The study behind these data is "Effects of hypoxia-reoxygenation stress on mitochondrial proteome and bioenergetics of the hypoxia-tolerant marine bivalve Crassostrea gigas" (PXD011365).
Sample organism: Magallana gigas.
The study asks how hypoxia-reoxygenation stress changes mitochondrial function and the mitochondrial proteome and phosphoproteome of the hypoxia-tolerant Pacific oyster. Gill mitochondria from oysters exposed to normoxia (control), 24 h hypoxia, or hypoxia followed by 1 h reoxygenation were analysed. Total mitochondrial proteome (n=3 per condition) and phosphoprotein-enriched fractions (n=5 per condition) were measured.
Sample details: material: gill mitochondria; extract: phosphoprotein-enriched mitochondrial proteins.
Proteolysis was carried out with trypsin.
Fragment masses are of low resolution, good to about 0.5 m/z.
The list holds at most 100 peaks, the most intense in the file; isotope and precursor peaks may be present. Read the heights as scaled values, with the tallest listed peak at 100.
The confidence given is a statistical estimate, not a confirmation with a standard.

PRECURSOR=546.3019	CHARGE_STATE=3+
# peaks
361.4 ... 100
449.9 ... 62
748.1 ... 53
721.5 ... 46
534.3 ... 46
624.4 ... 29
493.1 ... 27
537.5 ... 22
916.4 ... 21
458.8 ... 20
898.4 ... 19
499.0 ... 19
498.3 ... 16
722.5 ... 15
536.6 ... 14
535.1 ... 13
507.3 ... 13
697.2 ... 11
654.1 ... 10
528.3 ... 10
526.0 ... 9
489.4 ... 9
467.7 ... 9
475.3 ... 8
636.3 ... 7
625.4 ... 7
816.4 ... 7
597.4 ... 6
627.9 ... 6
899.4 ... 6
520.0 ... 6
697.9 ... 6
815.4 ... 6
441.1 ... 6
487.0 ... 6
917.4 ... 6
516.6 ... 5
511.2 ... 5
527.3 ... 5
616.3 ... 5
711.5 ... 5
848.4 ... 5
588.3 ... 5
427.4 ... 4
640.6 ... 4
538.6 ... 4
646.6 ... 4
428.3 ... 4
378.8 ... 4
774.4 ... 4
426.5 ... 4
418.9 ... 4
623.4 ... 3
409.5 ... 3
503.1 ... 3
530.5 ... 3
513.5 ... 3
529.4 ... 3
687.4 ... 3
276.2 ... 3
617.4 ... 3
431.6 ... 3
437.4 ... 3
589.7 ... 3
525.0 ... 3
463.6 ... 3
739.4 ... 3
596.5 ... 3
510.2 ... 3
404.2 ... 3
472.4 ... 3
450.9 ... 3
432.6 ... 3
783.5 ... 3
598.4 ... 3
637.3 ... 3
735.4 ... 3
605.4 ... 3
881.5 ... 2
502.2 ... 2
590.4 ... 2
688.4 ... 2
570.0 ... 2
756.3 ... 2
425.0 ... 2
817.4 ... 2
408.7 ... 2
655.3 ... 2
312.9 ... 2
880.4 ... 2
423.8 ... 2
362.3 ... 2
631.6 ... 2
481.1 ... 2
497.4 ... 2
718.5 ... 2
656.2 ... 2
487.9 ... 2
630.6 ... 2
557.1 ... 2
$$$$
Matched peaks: [(361.4, "y7^2"), (449.9, "b9-18^2"), (458.8, "b9^2"), (498.3, "b10-18^2"), (507.3, "b10^2"), (527.3, "y5"), (624.4, "y6"), (625.4, "y6+i"), (654.1, "y12^2 or b13^2"), (687.4, "b7"), (697.2, "y13^2"), (721.5, "y7"), (722.5, "y7+i"), (748.1, "y14^2"), (898.4, "b9-18"), (899.4, "b9-18+i"), (916.4, "b9"), (917.4, "b9+i")]
Shortlist:
1) AATSLKDNDPPVPLAK, probability 0.99
Mods: none | Chemical formula: C72H121N19O24 | Precursor mass error: +0.4 ppm | Intensity explained: 51% | Backbone bonds with an ion: 6 of 15 | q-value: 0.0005 | Residues the ladder does not order: S4-D7, N8-D9, V12-K16